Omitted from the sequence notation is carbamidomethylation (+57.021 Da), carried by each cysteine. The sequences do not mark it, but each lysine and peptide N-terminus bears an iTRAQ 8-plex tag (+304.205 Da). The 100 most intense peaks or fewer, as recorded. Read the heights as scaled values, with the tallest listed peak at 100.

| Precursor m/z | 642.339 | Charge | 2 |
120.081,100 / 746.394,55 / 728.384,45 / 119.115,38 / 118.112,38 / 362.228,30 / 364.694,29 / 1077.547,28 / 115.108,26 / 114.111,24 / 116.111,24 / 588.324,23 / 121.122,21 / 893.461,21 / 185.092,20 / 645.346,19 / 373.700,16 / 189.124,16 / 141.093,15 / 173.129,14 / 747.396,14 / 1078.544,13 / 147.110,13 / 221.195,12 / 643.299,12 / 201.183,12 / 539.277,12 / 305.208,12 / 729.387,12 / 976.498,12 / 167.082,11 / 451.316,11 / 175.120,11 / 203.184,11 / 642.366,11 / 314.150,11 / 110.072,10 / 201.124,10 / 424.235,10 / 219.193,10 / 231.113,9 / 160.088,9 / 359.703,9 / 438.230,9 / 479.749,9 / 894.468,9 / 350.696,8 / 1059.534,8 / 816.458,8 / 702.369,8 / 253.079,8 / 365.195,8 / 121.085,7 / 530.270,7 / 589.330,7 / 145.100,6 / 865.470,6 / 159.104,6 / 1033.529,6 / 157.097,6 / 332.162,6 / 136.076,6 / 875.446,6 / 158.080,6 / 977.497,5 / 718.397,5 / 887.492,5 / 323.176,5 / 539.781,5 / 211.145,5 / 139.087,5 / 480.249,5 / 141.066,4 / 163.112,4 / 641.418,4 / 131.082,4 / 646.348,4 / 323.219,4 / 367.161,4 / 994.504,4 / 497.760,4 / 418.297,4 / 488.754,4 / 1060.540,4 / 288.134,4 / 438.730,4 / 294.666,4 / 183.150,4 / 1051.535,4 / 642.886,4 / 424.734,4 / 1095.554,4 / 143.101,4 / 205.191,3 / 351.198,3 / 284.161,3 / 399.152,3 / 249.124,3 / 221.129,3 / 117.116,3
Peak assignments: [(189.124, "y2 +VA"), (362.228, "b1 +G"), (588.324, "b3 +PE"), (645.346, "b4 +G"), (746.394, "b5 +T"), (893.461, "b6 +F"), (994.504, "b7 +T"), (1095.554, "b8 +T"), (728.384, "b5-H2O"), (875.446, "b6-H2O"), (976.498, "b7-H2O"), (1077.547, "b8-H2O"), (718.397, "a5"), (865.470, "a6"), (305.208, "cleaved tag"), (114.111, "reporter"), (115.108, "reporter"), (116.111, "reporter"), (117.116, "reporter"), (118.112, "reporter"), (119.115, "reporter"), (121.122, "reporter"), (589.330, "b3 M+1"), (646.348, "b4 M+1"), (729.387, "b5-H2O M+1"), (747.396, "b5 M+1"), (894.468, "b6 M+1"), (977.497, "b7-H2O M+1"), (1078.544, "b8-H2O M+1")]
First choice: GPEGTFTTVA
Confidence in the match: 99%
Modifications: only the fixed ones
Formula: C50[13C]7H90N13[15N]O19
Theoretical neutral mass: 1282.6712 Da
From protein: Glucosylceramidase (C7M84_019076, A0A3R7MJ37)
Taxon: Penaeus vannamei
Precursor neutral mass: 1282.663 Da
Termini: one end was not made by the enzyme
Order taken from the database: P2-E3, V9-A10

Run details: Source organism: Penaeus vannamei. Recorded for this sample: material: hepatopancreas; treatment: white spot syndrome virus infection; time: 12 h post infection. The proteins underwent trypsin digestion. The instrument in this experiment was Q Exactive HF.